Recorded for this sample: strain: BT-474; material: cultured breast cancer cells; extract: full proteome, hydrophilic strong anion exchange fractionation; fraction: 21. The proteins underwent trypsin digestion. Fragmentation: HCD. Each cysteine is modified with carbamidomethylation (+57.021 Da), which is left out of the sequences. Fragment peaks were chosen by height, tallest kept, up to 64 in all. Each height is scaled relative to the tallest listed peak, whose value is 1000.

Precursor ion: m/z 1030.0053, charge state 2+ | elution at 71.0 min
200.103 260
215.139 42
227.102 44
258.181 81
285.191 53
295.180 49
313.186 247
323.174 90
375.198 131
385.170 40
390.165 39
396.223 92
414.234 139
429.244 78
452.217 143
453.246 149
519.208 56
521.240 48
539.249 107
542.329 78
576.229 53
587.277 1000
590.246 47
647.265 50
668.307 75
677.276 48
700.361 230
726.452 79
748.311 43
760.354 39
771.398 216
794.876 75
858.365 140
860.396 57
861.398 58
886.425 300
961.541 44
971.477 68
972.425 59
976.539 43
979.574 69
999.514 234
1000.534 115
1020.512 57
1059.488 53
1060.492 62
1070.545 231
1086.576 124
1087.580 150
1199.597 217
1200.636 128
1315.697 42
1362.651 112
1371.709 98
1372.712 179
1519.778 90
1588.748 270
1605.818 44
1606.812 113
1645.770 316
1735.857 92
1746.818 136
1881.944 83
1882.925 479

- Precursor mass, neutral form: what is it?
  2057.996 Da [(m/z − 1.00728) × 2].

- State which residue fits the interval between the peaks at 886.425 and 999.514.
  A difference of 113.089 is observed; it matches leucine or isoleucine (L/I), residue mass 113.084.

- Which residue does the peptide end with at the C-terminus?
  Arginine (R).

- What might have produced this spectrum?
  #1 (+43.01)-GVLTGPEYEALDALPDAER 99%

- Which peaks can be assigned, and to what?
  587.277 [y5], 1645.770 [y15], 886.425 [y8], 1588.748 [y14], 200.103 [b2], 313.186 [b3], 999.514 [y9], 1070.545 [y10], 700.361 [y6], 1199.597 [y11], 771.398 [y7], 453.246 [b5-H2O], 414.234 [b4], 1746.818 [y16], 375.198 [y3], 1362.651 [y12], 396.223 [b4-H2O], 794.876 [y14^2], 971.477 [y18-NH3^2], 1060.492 [b10], 519.208 [internal-PEYE], 285.191 [a3], 295.180 [b3-H2O], 590.246 [internal-PEYEA], 227.102 [internal-PE], 215.139 [internal-LT], 385.170 [internal-TGPE], 390.165 [internal-PEY]

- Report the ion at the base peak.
  The ion y5 gives the peak at m/z 587.277; it corresponds to the last 5 residues (PDAER), charge 1+.

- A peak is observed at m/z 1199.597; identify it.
  Assignment for m/z 1199.597: y11, i.e. the last 11 residues (EALDALPDAER), charge 1+.